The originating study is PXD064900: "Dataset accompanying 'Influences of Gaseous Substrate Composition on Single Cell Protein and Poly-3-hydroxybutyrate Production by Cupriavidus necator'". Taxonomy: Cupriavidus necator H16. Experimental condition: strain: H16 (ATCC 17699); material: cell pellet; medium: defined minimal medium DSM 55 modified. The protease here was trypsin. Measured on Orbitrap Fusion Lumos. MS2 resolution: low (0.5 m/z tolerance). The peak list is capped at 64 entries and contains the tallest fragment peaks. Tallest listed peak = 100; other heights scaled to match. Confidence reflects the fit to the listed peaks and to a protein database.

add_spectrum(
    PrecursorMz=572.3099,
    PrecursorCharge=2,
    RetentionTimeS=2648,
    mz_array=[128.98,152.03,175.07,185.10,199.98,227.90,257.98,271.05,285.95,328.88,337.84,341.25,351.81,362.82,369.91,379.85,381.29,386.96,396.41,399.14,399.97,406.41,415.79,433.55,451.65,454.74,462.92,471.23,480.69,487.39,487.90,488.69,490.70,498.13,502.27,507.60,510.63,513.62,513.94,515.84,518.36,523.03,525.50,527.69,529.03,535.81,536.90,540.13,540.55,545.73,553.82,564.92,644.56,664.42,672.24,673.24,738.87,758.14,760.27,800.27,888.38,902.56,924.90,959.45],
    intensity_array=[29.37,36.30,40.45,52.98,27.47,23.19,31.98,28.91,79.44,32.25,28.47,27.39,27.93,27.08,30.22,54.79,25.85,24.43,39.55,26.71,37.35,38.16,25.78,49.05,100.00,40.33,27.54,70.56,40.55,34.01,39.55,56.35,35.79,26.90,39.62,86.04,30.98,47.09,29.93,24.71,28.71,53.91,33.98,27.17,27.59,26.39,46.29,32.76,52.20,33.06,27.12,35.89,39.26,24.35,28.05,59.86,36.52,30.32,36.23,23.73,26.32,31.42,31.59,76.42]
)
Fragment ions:
y1: 175.07
y6: 673.24
y7: 760.27
y8: 888.38
y9: 959.45
y10++: 515.84
b2: 185.10
b5: 471.23
Top candidate: LAAQSAELGQR
Certainty: 98%
Molecular formula: C47H82N16O17 | Calculated mass: 1142.6044 Da | Matched intensity: 16% | Backbone bonds with an ion: 6 of 10 | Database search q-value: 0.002 | Order taken from the database: A6-Q10